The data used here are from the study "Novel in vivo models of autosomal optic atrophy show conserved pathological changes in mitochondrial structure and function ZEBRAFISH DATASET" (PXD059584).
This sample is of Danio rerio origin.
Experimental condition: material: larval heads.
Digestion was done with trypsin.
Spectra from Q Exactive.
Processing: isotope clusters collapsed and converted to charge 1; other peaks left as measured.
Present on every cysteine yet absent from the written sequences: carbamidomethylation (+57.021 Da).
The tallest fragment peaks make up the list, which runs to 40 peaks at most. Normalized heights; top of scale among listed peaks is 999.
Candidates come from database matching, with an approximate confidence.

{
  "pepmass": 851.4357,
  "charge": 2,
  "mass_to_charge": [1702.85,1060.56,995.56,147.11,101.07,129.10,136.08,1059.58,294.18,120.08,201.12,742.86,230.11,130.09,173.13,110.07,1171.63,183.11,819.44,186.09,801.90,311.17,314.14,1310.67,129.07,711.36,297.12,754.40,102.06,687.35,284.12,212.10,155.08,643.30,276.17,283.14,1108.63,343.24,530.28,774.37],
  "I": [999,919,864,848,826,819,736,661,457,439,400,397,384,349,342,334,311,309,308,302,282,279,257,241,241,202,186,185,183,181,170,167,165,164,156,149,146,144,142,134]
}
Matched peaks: 147.11 [y1] | 294.18 [y2] | 754.40 [y6] | 1059.58 [y9] | 530.28 [y9²⁺] | 687.35 [y12²⁺] | 801.90 [y14²⁺] | 201.12 [b2] | 643.30 [b6] | 129.10 [y1-H2O] | 130.09 [y1-NH3] | 742.86 [y13-NH3²⁺] | 183.11 [b2-H2O] | 311.17 [b3-H2O] | 173.13 [a2] | 819.44 [precursor-CH4SO²⁺] | 314.14 [int QGQ] | 101.07 [immonium Q] | 102.06 [immonium E] | 110.07 [immonium H] | 120.08 [immonium F]
Best hit: VTQGQEPAHLM[Oxidation]SLFK [0.99]
Modified residues: oxidation on M11
Formula: C75H120N20O23S
Precursor mass error: +0.7 ppm
Intensity explained: 55%
Bonds covered: 7 of 14
Source protein: Macrophage-capping protein (scinla, A0JMJ1)
Protein's organism: Danio rerio
Neutral mass: 1700.857 Da
Order not shown by the fragments: G4-E6, P7-H9, L10-L13